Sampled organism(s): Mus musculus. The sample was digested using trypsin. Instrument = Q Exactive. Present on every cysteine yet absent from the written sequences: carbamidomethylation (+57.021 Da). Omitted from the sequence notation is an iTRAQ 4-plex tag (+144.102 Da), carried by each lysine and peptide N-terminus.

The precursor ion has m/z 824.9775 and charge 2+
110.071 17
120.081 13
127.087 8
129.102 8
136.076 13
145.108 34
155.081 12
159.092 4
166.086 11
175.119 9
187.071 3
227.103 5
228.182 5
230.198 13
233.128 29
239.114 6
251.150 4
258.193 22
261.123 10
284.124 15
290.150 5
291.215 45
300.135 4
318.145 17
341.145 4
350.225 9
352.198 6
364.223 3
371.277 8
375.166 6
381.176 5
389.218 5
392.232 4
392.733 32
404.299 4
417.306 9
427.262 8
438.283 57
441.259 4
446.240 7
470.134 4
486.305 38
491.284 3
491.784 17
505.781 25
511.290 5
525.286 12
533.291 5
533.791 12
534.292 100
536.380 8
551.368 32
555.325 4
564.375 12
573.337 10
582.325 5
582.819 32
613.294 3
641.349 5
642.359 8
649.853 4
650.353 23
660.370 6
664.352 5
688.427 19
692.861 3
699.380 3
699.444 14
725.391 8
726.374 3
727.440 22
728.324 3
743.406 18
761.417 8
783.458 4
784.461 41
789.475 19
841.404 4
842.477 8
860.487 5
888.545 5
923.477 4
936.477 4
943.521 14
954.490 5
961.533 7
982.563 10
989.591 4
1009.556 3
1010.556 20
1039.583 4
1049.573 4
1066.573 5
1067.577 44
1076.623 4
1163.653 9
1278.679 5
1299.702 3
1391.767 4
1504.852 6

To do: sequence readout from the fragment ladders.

For precursor m/z 824.9775 and charge 2+: neutral mass 1647.940 Da.

y series read C-terminus first; origin at water plus a proton (19.018):
y1 291.215: +272.197 = K(+144.10)
y2 438.283: +147.068 = F
y3 551.368: +113.085 = L/I
y4 688.427: +137.059 = H
y5 789.475: +101.048 = T
y6 888.545: +99.070 = V
y7 989.591: +101.046 = T
y8 1076.623: +87.032 = S
y9 1163.653: +87.030 = S
y10 1278.679: +115.026 = D
y11 1391.767: +113.088 = L/I
Between the last y ion and the whole peptide (MH+): 257.18 = L/I with the terminal +144.10

b series read N-terminus first; origin at a proton (1.007):
b1 258.193: +257.186 = L/I with the terminal +144.10
b2 371.277: +113.084 = L/I
b3 486.305: +115.028 = D
b4 573.337: +87.032 = S
b5 660.370: +87.033 = S
b6 761.417: +101.047 = T
b7 860.487: +99.070 = V
b8 961.533: +101.046 = T

The peptide assignment is LLDSSTVTHLFK, for which the calculated mass is 1647.944 Da. The ladders do not distinguish L from I.

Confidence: very strong, 99%
Annotation: {"438.283": "y2", "291.215": "y1", "486.305": "b3", "145.108": "whole tag", "551.368": "y3", "258.193": "b1", "789.475": "y5", "688.427": "y4", "743.406": "b6-H2O", "110.071": "imm(H)", "943.521": "b8-H2O", "230.198": "a1", "120.081": "imm(F)", "573.337": "b4", "1163.653": "y9", "761.417": "b6", "842.477": "b7-H2O", "371.277": "b2", "642.359": "b5-H2O", "961.533": "b8", "352.198": "int. THL", "660.370": "b5", "1278.679": "y10", "860.487": "b7", "888.545": "y6", "555.325": "b4-H2O", "1391.767": "y11", "989.591": "y7", "1076.623": "y8"}